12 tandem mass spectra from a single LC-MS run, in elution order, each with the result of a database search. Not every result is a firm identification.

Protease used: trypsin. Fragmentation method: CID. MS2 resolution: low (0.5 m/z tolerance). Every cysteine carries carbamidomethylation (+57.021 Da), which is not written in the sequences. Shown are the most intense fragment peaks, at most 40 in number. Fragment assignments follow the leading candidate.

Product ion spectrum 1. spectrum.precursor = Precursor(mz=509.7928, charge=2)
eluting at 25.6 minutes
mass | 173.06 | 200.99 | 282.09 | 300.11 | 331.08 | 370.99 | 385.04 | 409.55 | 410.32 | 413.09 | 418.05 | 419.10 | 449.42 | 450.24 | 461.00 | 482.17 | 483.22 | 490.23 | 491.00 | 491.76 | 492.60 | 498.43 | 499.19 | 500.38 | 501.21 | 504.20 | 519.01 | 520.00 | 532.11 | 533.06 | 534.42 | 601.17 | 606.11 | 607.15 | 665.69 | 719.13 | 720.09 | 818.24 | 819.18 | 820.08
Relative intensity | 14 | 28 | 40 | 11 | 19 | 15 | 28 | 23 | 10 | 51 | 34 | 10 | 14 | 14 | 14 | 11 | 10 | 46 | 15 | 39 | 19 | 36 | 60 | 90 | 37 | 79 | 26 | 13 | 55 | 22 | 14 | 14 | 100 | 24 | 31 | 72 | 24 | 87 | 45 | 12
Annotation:
331.08: y3 +PSK
418.05: y4 +S
519.01: y5 +T
606.11: y6 +S
719.13: y7 +I
818.24: y8 +V
409.55: y8²⁺
200.99: b2 +VT
300.11: b3 +V
413.09: b4 +I
601.17: b6 +ST
282.09: b3-H2O
482.17: b5-H2O
173.06: a2
385.04: a4
500.38: precursor-H2O²⁺
419.10: y4 iso1
607.15: y6 iso1
720.09: y7 iso1
819.18: y8 iso1
Candidate sequences:
1. VTVISTSPSK (99%)
Bond coverage: 6 of 9 | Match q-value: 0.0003

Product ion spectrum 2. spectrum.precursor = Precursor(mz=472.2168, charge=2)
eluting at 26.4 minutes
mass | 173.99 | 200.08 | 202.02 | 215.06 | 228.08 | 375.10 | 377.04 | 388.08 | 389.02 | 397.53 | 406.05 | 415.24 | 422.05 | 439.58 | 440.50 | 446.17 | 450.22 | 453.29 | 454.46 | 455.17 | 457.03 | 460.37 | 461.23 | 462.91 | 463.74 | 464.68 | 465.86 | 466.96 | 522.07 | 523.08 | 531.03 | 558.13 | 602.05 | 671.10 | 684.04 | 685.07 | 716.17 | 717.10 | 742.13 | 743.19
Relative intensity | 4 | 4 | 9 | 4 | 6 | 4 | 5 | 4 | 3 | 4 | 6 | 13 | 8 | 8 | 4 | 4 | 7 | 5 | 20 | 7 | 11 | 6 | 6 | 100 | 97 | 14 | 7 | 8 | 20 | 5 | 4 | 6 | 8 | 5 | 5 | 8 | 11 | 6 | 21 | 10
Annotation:
375.10: y3 +EAR
522.07: y4 +F
685.07: y5 +Y
742.13: y6 +G
415.24: y7²⁺ +S
202.02: b2 +NS
422.05: b4 +GY
228.08: y2-H2O
173.99: a2
462.91: precursor-H2O²⁺
523.08: y4 iso1
743.19: y6 iso1
Candidate sequences:
1. NSGYFEAR (99%)
Bond coverage: 5 of 7 | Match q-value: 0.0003

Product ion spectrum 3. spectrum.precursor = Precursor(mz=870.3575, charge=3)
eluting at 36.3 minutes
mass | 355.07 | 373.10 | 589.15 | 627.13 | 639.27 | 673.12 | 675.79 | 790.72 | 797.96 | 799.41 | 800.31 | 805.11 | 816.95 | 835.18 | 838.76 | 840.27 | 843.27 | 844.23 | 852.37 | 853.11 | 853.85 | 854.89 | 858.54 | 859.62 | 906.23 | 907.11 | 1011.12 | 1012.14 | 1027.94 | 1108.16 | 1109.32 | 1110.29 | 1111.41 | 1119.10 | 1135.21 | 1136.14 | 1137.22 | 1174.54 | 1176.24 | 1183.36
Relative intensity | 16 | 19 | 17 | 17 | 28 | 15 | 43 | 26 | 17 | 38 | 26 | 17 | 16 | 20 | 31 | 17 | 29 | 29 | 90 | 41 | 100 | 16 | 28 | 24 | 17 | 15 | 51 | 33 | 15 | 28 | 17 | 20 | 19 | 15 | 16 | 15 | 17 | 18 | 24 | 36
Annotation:
373.10: y3 +EPK
589.15: y5 +SE
805.11: y7 +ES
1135.21: y11
799.41: y16²⁺
906.23: y19²⁺ +GGV
1027.94: y22²⁺ +GGE
797.96: b9
673.12: b16²⁺
838.76: b20²⁺
1119.10: b25²⁺
1183.36: b26²⁺ +E
355.07: y3-H2O
790.72: y16-H2O²⁺
840.27: y17-H2O²⁺
1011.12: b12 or b23²⁺
Candidate sequences:
1. YGGGGYGGEGGVGGGYEGGSEESSEEPK (90%)
Bond coverage: 10 of 27 | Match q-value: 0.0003

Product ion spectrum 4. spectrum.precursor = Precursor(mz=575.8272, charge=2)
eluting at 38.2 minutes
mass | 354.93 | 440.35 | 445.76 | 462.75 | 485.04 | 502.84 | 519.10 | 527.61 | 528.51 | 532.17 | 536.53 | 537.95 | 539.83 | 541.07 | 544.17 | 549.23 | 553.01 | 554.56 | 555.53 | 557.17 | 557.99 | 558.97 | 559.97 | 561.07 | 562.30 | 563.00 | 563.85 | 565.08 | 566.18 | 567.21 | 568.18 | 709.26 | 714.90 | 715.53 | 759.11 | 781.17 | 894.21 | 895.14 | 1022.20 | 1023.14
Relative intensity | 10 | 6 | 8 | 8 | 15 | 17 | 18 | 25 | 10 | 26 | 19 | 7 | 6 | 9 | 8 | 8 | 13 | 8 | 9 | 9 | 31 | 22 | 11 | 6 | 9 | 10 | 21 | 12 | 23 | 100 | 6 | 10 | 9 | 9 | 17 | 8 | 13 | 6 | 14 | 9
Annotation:
519.10: y5
781.17: y7 +FD
894.21: y8 +L
1022.20: y9 +Q
895.14: y8 iso1
1023.14: y9 iso1
Candidate sequences:
1. KQLFDALTSK (95%)
Bond coverage: 4 of 9 | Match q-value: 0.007

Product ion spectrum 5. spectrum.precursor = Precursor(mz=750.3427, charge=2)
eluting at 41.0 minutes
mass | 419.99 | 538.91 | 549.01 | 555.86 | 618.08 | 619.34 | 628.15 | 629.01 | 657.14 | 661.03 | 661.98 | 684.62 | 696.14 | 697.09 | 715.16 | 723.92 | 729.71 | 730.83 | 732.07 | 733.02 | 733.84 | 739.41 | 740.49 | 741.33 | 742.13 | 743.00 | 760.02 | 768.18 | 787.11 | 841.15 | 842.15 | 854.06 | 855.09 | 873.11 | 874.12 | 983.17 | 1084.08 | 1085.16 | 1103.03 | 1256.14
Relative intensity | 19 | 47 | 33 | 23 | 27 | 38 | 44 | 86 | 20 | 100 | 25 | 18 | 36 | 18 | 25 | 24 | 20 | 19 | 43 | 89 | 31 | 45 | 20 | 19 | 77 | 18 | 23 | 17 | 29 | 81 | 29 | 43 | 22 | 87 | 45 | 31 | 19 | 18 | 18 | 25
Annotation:
419.99: y4
549.01: y5 +E
696.14: y6 +F
854.06: y8 +SA
983.17: y9 +E
628.15: y12²⁺ +GNT
684.62: y13²⁺ +L
733.02: b7
629.01: b6-NH3
715.16: b7-H2O
787.11: b8-NH3
618.08: a6
742.13: precursor-NH3²⁺
697.09: y6 iso1
733.84: b7 iso1
855.09: y8 iso1
Candidate sequences:
1. MLGNTESAFESASR (99%)
Bond coverage: 8 of 13 | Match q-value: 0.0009

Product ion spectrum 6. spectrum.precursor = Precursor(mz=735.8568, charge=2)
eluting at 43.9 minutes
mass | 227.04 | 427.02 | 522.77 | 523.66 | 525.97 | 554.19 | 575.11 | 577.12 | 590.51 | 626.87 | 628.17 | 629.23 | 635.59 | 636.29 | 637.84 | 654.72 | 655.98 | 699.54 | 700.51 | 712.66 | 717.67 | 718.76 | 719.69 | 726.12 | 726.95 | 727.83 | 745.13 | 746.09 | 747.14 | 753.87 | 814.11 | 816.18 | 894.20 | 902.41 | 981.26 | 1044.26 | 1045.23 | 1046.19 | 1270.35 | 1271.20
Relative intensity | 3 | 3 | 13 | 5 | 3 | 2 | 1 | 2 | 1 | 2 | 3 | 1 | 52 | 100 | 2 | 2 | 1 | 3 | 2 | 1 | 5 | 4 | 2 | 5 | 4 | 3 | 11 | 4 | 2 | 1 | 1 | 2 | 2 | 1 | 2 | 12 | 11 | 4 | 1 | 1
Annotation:
577.12: y5
745.13: y7 +PA
816.18: y8 +A
1044.26: y10 +PM
522.77: y10²⁺
636.29: y12²⁺ +PE
427.02: b4
726.12: b7 +PMA
894.20: b9 +PA
746.09: y7 iso1
Candidate sequences:
1. AEPEPMAPAPTFGR (90%)
Bond coverage: 5 of 13 | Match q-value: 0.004

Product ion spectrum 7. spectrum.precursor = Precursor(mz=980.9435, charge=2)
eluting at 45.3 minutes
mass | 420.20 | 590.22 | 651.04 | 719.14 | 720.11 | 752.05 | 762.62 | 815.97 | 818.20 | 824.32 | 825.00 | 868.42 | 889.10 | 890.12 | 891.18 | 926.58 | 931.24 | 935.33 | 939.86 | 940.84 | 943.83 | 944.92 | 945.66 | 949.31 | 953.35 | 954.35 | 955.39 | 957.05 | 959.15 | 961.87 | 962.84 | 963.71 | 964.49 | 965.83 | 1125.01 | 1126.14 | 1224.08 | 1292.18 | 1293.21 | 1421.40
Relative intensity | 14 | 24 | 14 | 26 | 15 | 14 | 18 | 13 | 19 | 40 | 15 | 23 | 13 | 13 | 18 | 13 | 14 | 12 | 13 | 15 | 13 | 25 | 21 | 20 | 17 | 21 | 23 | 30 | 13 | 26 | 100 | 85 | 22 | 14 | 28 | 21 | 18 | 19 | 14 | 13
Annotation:
420.20: y4
590.22: y6 +GL
719.14: y7 +E
818.20: y8 +V
889.10: y9 +A
1292.18: y12 +CDQ
1421.40: y13 +E
824.32: y15²⁺ +PE
651.04: b6-H2O
720.11: y7 iso1
1293.21: y12 iso1
Candidate sequences:
1. EPSPEECDQAVEGLSSVK (90%)
Bond coverage: 8 of 17 | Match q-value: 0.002

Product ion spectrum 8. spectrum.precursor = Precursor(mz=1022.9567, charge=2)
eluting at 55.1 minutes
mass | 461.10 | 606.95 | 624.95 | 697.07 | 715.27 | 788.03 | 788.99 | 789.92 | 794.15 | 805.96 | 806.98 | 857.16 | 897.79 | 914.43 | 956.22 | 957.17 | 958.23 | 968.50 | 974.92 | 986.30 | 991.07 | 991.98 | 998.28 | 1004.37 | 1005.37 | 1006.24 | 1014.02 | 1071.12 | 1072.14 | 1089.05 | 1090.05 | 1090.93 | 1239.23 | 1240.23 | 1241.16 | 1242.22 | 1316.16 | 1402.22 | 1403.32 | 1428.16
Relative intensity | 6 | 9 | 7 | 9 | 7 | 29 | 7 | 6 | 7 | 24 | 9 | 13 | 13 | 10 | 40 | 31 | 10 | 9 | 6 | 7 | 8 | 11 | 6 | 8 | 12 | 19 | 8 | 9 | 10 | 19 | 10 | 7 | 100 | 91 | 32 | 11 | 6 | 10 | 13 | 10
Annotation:
956.22: y8
1071.12: y9 +D
1239.23: y11 +PA
1402.22: y12 +Y
897.79: y15²⁺ +MCT
805.96: b6
1089.05: b9 +PAD
1428.16: b12 +PNQ
624.95: b5-H2O
788.03: b6-H2O
788.99: b6-H2O iso1
806.98: b6 iso1
957.17: y8 iso1
1090.05: b9 iso1
1240.23: y11 iso1
Candidate sequences:
1. YSMCTYPADPNQELDLK (90%)
Bond coverage: 6 of 16 | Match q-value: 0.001

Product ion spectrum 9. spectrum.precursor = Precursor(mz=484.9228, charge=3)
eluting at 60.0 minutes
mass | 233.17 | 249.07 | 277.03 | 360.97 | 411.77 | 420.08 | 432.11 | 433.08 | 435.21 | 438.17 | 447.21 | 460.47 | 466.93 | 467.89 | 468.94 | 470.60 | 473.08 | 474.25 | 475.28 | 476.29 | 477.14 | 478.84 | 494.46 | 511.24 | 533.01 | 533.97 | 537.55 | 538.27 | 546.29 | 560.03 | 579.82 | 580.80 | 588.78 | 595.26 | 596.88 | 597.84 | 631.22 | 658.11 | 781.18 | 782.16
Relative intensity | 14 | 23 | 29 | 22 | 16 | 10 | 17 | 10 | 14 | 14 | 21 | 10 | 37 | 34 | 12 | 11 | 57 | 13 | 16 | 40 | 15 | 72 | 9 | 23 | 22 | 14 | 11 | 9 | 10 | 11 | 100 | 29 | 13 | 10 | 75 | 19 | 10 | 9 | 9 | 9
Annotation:
432.11: y4
533.01: y5 +T
411.77: y8²⁺ +TGM
588.78: y12²⁺
277.03: b2 +YL
631.22: b6
511.24: b10²⁺
579.82: y12-H2O²⁺
249.07: a2
360.97: y3 or y7²⁺
447.21: b4 or y9²⁺
478.84: precursor-H2O³⁺
Candidate sequences:
1. YLGLLATGMTADAR (99%)
Bond coverage: 4 of 13 | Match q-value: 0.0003

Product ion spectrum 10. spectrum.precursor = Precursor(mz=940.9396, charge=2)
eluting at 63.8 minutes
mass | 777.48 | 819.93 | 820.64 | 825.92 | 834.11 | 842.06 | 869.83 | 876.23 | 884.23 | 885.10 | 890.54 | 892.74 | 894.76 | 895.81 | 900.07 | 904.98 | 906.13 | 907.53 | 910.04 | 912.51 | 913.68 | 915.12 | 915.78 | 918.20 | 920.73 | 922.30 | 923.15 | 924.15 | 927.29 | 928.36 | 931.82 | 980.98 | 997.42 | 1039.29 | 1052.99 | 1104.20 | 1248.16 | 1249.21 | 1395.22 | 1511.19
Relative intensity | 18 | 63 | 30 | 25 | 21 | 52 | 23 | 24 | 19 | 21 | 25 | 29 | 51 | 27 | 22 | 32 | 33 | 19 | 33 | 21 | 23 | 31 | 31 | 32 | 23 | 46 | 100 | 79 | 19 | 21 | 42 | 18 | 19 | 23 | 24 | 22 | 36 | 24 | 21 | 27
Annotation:
842.06: y7
1104.20: y9 +FD
1248.16: y11 +GS
1395.22: y12 +F
819.93: y14²⁺ +KD
884.23: y15²⁺ +E
1039.29: b9
906.13: b8-H2O
931.82: precursor-H2O²⁺
1249.21: y11 iso1
Candidate sequences:
1. IEKDFGSFDNFASEFK (90%)
Bond coverage: 6 of 15 | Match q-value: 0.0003

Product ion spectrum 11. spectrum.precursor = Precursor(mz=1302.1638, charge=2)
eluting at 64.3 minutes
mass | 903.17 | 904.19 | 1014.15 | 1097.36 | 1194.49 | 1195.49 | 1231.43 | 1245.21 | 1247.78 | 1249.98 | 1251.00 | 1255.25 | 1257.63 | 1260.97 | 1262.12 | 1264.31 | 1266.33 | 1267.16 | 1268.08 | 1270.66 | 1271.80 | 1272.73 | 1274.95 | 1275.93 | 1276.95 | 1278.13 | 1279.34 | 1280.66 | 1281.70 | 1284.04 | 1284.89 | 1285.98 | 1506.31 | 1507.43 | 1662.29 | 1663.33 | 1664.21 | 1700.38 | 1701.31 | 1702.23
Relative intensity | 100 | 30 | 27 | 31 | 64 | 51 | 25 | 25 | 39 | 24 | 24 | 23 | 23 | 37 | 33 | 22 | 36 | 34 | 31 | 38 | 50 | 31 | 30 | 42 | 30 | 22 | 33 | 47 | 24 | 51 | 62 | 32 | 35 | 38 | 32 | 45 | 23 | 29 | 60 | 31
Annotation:
903.17: y9
1231.43: y12 +SLQ
1506.31: y14 +FQ
1194.49: y23²⁺
1097.36: b11
1014.15: y10-NH3
904.19: y9 iso1
1507.43: y14 iso1
Candidate sequences:
1. SKPETGEVIGVFQSLQPSDTDLGAK (60%)
2. none of these (40%)

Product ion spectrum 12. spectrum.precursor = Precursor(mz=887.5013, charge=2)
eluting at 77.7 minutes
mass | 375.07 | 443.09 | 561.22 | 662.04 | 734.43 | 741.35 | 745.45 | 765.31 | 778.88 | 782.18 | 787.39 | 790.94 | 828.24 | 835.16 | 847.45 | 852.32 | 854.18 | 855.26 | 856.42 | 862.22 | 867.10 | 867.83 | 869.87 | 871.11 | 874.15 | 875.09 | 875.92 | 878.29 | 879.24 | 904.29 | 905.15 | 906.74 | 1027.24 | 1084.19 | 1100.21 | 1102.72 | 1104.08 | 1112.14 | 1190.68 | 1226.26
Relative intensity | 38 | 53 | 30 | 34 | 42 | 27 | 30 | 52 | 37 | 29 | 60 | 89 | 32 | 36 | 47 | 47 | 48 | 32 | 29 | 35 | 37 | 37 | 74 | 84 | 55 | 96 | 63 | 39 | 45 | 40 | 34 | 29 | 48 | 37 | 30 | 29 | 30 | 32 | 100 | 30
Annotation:
375.07: y3 +SLR
561.22: y5 +SV
662.04: y6 +T
904.29: y8 +IE
852.32: b9-H2O or y16²⁺
878.29: precursor-H2O²⁺
Candidate sequences:
1. ALSVLGESIIETSVSLR (90%)
Bond coverage: 4 of 16 | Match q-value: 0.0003